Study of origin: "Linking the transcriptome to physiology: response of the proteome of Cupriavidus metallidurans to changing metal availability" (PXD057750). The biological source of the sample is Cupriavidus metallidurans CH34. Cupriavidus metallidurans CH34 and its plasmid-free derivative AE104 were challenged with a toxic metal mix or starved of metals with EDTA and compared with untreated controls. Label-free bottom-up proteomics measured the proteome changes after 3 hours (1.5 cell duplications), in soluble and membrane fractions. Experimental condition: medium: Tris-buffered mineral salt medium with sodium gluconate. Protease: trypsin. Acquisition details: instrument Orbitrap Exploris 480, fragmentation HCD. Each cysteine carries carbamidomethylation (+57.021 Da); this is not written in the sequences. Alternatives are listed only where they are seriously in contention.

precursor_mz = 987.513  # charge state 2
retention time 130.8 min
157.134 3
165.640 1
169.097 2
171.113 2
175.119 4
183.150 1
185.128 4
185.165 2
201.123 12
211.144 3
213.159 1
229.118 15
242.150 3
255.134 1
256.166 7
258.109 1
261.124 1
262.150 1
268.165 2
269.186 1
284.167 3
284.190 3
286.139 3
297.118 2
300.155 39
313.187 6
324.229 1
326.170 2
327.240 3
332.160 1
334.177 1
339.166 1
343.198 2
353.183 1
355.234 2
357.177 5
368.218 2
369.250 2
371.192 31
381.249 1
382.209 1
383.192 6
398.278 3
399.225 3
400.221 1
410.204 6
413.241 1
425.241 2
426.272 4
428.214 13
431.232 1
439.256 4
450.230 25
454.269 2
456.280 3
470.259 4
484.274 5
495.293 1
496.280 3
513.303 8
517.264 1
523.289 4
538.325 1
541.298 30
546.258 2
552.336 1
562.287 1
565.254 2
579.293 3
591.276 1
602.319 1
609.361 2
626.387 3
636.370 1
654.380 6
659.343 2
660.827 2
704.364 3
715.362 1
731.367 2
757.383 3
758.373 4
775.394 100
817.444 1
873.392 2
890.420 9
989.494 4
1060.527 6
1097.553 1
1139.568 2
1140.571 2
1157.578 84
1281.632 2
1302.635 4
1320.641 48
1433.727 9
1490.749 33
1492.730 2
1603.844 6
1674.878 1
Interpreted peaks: 775.394 (y7); 1157.578 (y11); 1320.641 (y12); 300.155 (b3); 1490.749 (y14); 371.192 (b4); 541.298 (b6); 450.230 (y4); 229.118 (b2); 201.123 (a2); 890.420 (y8); 1433.727 (y13); 513.303 (a6); 256.166 (int. IAA); 1603.844 (y15); 1060.527 (y10); 654.380 (b7); 383.192 (int. PAVD); 313.187 (int. AALG); 484.274 (b5); 523.289 (b6-H2O); 989.494 (y9); 185.128 (int. IA); 758.373 (y7-NH3); 175.119 (y1); 1302.635 (y12-H2O); 579.293 (y11(2+)); 286.139 (int. AVD); 626.387 (a7); 242.150 (int. ALG); 211.144 (int. PL); 757.383 (y7-H2O); 157.134 (int. IA-CO); 456.280 (a5); 565.254 (y5); 873.392 (y8-NH3); 1140.571 (y11-H2O iso1); 169.097 (int. PA); 425.241 (int. VDPL); 355.234 (int. ALGI); 1139.568 (y11-H2O); 369.250 (int. IAAL); 343.198 (a4); 660.827 (y12(2+)); 268.165 (int. PAV); 171.113 (int. LG); 326.170 (int. DPL); 334.177 (int. GIY); 817.444 (b8); 1674.878 (y16); 636.370 (b7-H2O); 183.150 (int. PL-CO); 262.150 (y2); 353.183 (b4-H2O); 261.124 (int. YP); 332.160 (int. YPA)
Candidate: DIAALGIYPAVDPLDSTSR, 99%
Calculated mass: 1973.0106 Da | Matched intensity: 85% | Backbone bonds with an ion: 15 of 18 | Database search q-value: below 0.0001 | Protein: ATP synthase subunit beta (atpD, Q1LHL0) | Protein positions: 331-349 | Organism: Cupriavidus metallidurans | Order taken from the database: D1-I2, P13-L14, S16-T17